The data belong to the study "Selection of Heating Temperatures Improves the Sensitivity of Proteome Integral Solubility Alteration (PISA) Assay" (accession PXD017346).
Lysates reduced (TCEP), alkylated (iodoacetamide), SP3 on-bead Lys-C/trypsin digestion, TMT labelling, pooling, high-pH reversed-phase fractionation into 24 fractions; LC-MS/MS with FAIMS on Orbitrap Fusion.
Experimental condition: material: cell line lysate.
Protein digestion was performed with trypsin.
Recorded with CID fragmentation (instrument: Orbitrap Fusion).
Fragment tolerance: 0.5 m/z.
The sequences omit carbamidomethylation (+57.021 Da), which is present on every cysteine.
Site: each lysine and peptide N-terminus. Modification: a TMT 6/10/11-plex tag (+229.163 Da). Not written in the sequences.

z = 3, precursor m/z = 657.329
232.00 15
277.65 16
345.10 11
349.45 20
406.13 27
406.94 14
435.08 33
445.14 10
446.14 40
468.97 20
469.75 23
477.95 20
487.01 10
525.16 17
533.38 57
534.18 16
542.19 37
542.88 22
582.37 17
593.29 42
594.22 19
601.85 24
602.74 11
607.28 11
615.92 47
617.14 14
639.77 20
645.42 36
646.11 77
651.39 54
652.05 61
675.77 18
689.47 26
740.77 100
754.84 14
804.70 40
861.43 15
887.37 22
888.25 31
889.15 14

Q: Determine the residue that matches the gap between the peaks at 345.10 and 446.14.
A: The distance between the peaks is 101.04, which fits the residue mass of threonine (T), 101.05.

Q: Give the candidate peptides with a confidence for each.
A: AGSHDNGSQFFFTLGR 99%

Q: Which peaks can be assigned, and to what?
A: 232.00 = y2, 345.10 = y3, 349.45 = b5^2, 406.13 = b6^2, 435.08 = b7^2, 445.14 = b3, 446.14 = y4, 533.38 = b9-18^2, 542.19 = b9^2, 582.37 = b4, 593.29 = y5, 594.22 = y5 13C, 615.92 = b10^2, 651.39 = precursor-18^3, 689.47 = b11^2, 887.37 = y7